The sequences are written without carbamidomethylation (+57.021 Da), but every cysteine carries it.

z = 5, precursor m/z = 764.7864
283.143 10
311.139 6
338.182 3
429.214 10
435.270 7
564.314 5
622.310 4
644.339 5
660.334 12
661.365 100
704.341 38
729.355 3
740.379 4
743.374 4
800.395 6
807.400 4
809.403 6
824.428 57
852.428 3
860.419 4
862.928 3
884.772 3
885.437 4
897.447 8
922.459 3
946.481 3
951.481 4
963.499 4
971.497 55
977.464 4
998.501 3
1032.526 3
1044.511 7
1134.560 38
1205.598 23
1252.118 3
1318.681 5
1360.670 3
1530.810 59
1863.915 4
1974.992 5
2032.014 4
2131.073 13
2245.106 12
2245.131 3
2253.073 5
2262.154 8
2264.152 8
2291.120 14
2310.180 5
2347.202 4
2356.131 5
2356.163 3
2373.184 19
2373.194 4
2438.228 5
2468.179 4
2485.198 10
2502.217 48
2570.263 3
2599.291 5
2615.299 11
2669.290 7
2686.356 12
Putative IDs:
1. LHSMKEGIHAQQKEPM(ox)IGVNQELAYFYPELFR | probable
PTMs: oxidation on M16; Chemical formula: C173H263N45O49S2; Theoretical neutral mass: 3818.8913 Da; Error: +1.1 ppm; Cleavages seen: 16 of 31; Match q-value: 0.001; Organism: Bos taurus; Precursor neutral mass: 3818.896 Da; Order not shown by the fragments: L1-S3, M4-Q12, K13-E14, P15-I17, L30-R32
Matched peaks:
283.143 10 int YF-CO
311.139 6 int YF
338.182 3 b3
429.214 10 ?
435.270 7 y3
564.314 5 y4
622.310 4 ?
644.339 5 y5-NH3
660.334 12 ?
661.365 100 y5
704.341 38 ?
729.355 3 ?
740.379 4 ?
743.374 4 ?
800.395 6 ?
807.400 4 y6-NH3
809.403 6 b14++
824.428 57 y6
852.428 3 ?
860.419 4 ?
862.928 3 ?
884.772 3 ?
885.437 4 ?
897.447 8 ?
922.459 3 ?
946.481 3 ?
951.481 4 ?
963.499 4 ?
971.497 55 y7
977.464 4 ?
998.501 3 ?
1032.526 3 ?
1044.511 7 y17-H2O++
1134.560 38 y8
1205.598 23 y9
1252.118 3 ?
1318.681 5 y10
1360.670 3 b12
1530.810 59 ?
1863.915 4 ?
1974.992 5 b17
2032.014 4 b18
2131.073 13 b19
2245.106 12 ?
2245.131 3 b20
2253.073 5 ?
2262.154 8 ?
2264.152 8 ?
2291.120 14 ?
2310.180 5 ?
2347.202 4 ?
2356.131 5 ?
2356.163 3 b21-NH3
2373.184 19 b21
2373.194 4 ?
2438.228 5 b22-CH4SO
2468.179 4 ?
2485.198 10 b22-NH3
2502.217 48 b22
2570.263 3 y21-H2O
2599.291 5 ?
2615.299 11 b23
2669.290 7 b24-NH3
2686.356 12 b24

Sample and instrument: Sampled organism(s): Homo sapiens. Proteins were cut into peptides with trypsin. Data were collected with HCD fragmentation on Q Exactive.